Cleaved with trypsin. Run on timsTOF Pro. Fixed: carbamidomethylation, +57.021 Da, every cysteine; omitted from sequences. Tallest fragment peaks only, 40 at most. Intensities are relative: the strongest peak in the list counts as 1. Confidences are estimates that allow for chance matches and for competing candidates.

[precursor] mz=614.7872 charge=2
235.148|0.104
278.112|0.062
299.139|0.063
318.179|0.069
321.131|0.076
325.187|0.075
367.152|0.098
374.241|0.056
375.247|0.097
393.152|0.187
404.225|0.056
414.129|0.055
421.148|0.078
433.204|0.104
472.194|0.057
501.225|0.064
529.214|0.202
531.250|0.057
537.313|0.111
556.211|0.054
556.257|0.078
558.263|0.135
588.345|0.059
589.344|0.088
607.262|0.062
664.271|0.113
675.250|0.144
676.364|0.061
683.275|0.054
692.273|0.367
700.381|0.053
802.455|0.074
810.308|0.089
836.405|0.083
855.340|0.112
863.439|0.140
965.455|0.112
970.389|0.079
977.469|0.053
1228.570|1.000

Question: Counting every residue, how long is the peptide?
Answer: A total of 10 residues.

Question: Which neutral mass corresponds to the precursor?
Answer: 1227.560 Da. Working: subtract the proton mass 1.00728 from the m/z, then multiply by 2.

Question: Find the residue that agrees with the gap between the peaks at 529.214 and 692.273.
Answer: Gap of 163.059 observed, consistent with residue mass 163.063 for tyrosine (Y).

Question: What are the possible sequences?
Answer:
  GGHNYYYNLK (0.98)

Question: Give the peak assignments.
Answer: y_3 374.24, y_4 537.31, y_6 863.44, y_7 977.47, b_5 529.21, b_6 692.27, b_7 855.34, b_6-NH3 675.25, precursor 1228.57, GHNY internal 472.19